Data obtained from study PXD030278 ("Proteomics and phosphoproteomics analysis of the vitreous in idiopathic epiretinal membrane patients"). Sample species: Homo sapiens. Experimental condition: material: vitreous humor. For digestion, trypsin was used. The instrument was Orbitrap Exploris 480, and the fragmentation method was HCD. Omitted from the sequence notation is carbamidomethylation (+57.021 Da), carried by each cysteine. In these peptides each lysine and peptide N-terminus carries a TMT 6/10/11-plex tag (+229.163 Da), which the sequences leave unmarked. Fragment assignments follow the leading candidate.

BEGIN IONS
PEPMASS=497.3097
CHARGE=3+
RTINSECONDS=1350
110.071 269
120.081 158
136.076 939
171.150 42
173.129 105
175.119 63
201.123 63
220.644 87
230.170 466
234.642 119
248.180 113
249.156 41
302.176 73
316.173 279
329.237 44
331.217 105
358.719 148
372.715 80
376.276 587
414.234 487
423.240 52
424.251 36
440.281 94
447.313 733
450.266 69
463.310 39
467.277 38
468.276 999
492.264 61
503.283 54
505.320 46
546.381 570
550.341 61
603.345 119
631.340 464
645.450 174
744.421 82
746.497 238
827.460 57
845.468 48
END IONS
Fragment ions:
m/z 468.276: b2
m/z 136.076: imm Y
m/z 447.313: y2
m/z 376.276: y1
m/z 546.381: y3
m/z 414.234: b5-18^2
m/z 230.170: cleaved tag
m/z 631.340: b3
m/z 316.173: b3^2
m/z 110.071: imm H
m/z 746.497: y5
m/z 645.450: y4
m/z 603.345: a3
m/z 234.642: b2^2
m/z 331.217: b1
m/z 173.129: internal TV-28
m/z 440.281: a2
m/z 744.421: b4
m/z 372.715: b4^2
m/z 450.266: b2-18
m/z 201.123: internal TV
m/z 827.460: b5-18
m/z 423.240: b5^2
m/z 845.468: b5
Peptide call: THYITVVAK (prob. 0.99)
Modified residues: only the fixed ones
Formula: C64[13C]8H118N14[15N]2O17
Precursor error: +0.2 ppm
Share of listed intensity explained: 87%
Bonds covered: 8 of 8
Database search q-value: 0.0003
From protein: Cadherin-related family member 1 (CDHR1, Q96JP9)
Organism: Homo sapiens
Neutral mass: 1488.907 Da
Order not shown by the fragments: none